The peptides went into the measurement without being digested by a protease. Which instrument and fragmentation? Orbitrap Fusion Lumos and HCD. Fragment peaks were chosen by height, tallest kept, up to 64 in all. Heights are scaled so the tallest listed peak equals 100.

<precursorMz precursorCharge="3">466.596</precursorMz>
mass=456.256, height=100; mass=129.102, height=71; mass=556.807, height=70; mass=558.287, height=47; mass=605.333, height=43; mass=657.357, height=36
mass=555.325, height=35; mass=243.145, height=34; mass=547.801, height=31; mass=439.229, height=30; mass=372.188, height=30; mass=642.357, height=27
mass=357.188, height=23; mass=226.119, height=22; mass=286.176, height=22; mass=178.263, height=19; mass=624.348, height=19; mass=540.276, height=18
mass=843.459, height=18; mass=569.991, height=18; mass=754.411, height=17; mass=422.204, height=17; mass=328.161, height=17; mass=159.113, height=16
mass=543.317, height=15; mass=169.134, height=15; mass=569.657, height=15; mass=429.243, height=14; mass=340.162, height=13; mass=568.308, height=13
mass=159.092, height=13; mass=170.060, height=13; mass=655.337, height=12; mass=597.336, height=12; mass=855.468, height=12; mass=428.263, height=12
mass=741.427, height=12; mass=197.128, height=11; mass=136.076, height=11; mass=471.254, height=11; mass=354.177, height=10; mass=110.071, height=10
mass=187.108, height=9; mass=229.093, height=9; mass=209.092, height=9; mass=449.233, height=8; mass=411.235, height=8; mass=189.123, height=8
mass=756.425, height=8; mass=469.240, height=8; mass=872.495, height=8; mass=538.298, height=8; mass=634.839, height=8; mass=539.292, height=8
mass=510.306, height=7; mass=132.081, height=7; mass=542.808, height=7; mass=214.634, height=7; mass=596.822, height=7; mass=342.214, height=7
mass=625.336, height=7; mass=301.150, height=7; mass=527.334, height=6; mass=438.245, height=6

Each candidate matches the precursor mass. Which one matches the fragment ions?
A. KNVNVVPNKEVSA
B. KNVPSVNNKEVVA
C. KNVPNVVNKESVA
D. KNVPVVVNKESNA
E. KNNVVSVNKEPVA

KNNVVSVNKEPVA (E). The matched b and y ions number 5 for A, 5 for B, 4 for C, 2 for D and 15 for E.

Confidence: firm, 99%
Peak labels:
  456.256 b4
  556.807 b10^2
  605.333 b11^2
  657.357 y6
  555.325 b5
  243.145 b2
  547.801 b10-H2O^2
  439.229 b4-NH3
  372.188 internal-NKE
  642.357 b6
  357.188 b3
  226.119 b2-NH3
  286.176 y3
  624.348 b6-H2O
  843.459 y8
  328.161 internal-NNV
  159.113 internal-VS-CO
  543.317 y5
  169.134 internal-PV-CO
  429.243 internal-SVNK
  340.162 b3-NH3
  855.468 b8
  428.263 a4
  741.427 b7
  197.128 internal-PV
  471.254 internal-VNKE
  354.177 internal-NKE-H2O
  187.108 internal-VS
  229.093 internal-NN
  189.123 y2
  756.425 y7
  469.240 internal-NKEP
  538.298 b5-NH3
  596.822 b11-NH3^2
  342.214 internal-VNK
  625.336 b6-NH3
  301.150 internal-SVN
  527.334 a5
  438.245 b4-H2O